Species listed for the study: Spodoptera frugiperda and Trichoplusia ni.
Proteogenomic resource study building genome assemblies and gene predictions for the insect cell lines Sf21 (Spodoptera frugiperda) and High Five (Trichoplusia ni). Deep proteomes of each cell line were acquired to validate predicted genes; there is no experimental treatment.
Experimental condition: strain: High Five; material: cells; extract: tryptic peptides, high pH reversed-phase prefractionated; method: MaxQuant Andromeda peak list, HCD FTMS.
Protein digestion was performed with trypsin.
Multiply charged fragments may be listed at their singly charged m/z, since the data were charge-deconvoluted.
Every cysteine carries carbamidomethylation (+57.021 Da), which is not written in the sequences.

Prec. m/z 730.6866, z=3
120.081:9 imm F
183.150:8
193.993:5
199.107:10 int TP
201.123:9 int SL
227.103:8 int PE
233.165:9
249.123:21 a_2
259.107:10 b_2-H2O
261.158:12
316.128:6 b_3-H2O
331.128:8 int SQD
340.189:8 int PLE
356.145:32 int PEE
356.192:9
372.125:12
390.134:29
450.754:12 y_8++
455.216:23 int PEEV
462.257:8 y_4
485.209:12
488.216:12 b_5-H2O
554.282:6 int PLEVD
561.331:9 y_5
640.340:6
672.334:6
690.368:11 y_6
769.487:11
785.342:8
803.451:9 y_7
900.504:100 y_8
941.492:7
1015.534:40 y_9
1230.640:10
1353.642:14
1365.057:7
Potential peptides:
1. EFGATPEEVSQDPLEVDSLK (90%)
Modified residues: none | Chemical formula: C95H148N22O37 | Calculated monoisotopic mass: 2189.0376 Da | Precursor error: +0.2 ppm | Species: Trichoplusia ni | Precursor neutral mass: 2189.038 Da | Residues the ladder does not order: E1-Q11, D17-K20